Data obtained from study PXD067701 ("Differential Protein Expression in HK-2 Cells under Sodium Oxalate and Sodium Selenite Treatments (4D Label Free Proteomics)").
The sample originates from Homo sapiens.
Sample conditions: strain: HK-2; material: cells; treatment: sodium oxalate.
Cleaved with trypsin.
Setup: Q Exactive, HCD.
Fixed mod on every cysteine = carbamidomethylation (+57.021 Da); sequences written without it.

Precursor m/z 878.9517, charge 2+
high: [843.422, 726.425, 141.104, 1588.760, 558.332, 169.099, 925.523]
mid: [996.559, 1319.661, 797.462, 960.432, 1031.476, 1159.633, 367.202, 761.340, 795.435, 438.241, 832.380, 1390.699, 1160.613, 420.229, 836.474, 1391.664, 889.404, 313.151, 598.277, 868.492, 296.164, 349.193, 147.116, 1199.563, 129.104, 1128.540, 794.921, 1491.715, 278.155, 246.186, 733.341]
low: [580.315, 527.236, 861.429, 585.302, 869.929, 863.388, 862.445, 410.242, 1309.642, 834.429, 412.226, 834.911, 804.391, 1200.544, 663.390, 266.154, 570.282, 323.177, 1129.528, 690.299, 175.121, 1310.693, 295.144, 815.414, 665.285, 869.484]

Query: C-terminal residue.
The residue is lysine (K).

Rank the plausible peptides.
APPTACYAGAAPAPSQVK
Confidence: 0.99
Lower-ranked matches: none

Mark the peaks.
147.116 y1
246.186 y2
558.332 y5
726.425 y7
797.462 y8
868.492 y9
925.523 y10
996.559 y11
1159.633 y12
580.315 y12(2+)
1319.661 y13
1390.699 y14
843.422 y17(2+)
169.099 b2
266.154 b3
367.202 b4
438.241 b5
598.277 b6
761.340 b7
832.380 b8
889.404 b9
960.432 b10
1031.476 b11
1128.540 b12
1199.563 b13
129.104 y1-H2O
834.429 y17-H2O(2+)
834.911 y17-NH3(2+)
349.193 b4-H2O
420.229 b5-H2O
141.104 a2
410.242 a5
570.282 a6
733.341 a7
869.929 p-H2O(2+)
278.155 internal-PPT-H2O
296.164 internal-PPT
412.226 internal-PSQV
527.236 internal-PPTAC
690.299 internal-PPTACY